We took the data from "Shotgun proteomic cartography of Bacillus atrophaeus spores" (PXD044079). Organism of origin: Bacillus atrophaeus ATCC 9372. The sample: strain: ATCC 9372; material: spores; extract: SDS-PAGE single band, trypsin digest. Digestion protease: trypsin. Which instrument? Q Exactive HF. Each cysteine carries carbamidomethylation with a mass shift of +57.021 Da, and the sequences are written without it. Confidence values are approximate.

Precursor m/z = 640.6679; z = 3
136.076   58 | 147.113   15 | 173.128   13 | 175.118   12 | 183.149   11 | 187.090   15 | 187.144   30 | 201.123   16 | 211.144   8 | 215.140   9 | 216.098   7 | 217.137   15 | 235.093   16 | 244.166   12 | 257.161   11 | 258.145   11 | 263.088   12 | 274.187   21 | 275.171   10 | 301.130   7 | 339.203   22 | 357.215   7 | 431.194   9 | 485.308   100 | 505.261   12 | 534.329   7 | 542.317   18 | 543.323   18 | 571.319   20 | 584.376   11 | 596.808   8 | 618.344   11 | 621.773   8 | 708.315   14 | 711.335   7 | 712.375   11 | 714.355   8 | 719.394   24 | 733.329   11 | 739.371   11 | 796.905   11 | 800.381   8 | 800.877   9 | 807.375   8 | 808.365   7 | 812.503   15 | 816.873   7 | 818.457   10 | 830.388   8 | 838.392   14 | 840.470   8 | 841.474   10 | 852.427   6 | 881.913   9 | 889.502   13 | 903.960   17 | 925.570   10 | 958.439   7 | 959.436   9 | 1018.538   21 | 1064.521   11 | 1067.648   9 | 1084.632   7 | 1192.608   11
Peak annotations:
y1 +K 147.113
y2 +Q 275.171
y4 +PL 485.308
y5 +V 584.376
y9 1064.521
y10 +K 1192.608
y10^2 596.808
y15^2 903.960
b2 +LS 201.123
y2-H2O 257.161
y2-NH3 258.145
b6-NH3 711.335
a2 173.128
PLQ internal 339.203
Y immonium 136.076
Suggested sequence: LSQNWVKDDSYVPLQK 99%
Elemental formula: C87H134N22O27 | Matched intensity: 36% | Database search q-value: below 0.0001 | Protein: serine-type D-Ala-D-Ala carboxypeptidase (BATR1942_20790, A0ABN3ZKG2) | Protein positions: 207-222 | Taxon: Bacillus atrophaeus | Order not shown by the fragments: Q3-V6, D8-Y11, P13-L14